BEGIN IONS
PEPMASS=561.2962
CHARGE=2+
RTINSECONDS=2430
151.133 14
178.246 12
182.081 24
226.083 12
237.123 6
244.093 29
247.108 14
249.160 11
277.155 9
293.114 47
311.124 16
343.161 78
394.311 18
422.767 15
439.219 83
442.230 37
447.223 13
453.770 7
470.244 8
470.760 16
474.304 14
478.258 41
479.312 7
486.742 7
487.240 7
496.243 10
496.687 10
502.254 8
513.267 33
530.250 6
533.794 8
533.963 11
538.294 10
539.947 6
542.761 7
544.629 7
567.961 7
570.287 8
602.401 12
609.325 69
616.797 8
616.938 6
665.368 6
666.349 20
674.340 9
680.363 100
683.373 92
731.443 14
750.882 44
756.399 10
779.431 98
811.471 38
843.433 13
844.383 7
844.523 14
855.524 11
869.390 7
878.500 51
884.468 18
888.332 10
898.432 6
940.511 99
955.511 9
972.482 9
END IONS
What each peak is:
  182.081 y1
  311.124 y2
  439.219 y3
  609.325 y5
  680.363 y6
  779.431 y7
  878.500 y8
  244.093 b2
  343.161 b3
  442.230 b4
  513.267 b5
  570.287 b6
  683.373 b7
  811.471 b8
  940.511 b9
  470.760 b9²⁺
  293.114 y2-H2O
  226.083 b2-H2O
  496.243 b5-NH3
  665.368 b7-H2O
  666.349 b7-NH3
Proposed peptides:
#1 NEVVAGIKEY [99%]
Mods: none; Formula: C50H80N12O17; Intensity explained: 66%

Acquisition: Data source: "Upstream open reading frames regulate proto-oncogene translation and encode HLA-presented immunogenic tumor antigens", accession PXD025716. Sample from Homo sapiens. Sample details: material: CD34-enriched hematopoietic progenitor cells from mobilized blood; clinical group: benign (no hematological malignancy); extract: HLA class I peptides (W6/32 immunoaffinity); method: nano-LC-MS/MS, Orbitrap Fusion Lumos, CID, positive. Protease treatment was omitted before the peptides were measured. The fragmentation method was CID.